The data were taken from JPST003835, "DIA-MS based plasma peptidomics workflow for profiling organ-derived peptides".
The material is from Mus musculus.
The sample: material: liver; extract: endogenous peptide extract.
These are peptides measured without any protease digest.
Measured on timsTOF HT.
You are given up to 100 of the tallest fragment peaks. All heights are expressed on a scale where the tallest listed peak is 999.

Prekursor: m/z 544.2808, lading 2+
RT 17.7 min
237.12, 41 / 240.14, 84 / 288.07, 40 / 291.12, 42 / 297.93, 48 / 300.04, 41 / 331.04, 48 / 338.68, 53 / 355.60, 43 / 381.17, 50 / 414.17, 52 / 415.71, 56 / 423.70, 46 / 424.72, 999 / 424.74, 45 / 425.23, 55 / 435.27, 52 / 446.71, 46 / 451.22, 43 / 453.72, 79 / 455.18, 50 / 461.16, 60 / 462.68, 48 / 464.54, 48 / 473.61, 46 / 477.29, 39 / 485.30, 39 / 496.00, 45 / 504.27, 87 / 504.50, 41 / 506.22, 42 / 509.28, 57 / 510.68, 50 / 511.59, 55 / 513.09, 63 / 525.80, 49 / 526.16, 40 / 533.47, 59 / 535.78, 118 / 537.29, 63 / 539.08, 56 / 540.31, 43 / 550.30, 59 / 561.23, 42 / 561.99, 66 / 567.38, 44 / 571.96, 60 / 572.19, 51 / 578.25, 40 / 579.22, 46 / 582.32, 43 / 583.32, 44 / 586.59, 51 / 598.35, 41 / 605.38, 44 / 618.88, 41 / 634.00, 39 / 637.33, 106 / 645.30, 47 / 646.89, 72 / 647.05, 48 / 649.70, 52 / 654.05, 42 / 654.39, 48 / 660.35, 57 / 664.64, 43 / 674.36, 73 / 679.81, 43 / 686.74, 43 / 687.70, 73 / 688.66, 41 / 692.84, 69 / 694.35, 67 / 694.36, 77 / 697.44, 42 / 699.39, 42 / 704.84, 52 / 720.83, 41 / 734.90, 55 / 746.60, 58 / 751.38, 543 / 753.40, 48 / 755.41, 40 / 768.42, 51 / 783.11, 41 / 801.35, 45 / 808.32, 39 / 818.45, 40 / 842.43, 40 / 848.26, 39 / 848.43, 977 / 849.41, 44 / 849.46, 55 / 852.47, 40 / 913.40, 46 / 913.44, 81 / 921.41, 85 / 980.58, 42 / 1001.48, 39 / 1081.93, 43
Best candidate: (pyro)-QKPGGSDFLR (high)
Modified residues: cyclisation to pyroglutamate on the N-terminus | Theoretical neutral mass: 1086.5458 Da | Share of listed intensity explained: 44% | Bond coverage: 7 of 9 | Source protein: cAMP-regulated phosphoprotein 19 (Arpp19, P56212) | Organism: Mus musculus
Annotation: 240.14 b(2); 338.68 y(6)-H2O 2+; 415.71 y(8)-H2O 2+; 424.72 y(8) 2+; 435.27 y(3); 451.22 b(5); 535.78 precursor-NH3 2+; 550.30 y(4); 561.23 internal PGGSDF; 637.33 y(5); 694.35 y(6); 751.38 y(7); 848.43 y(8); 913.44 b(9)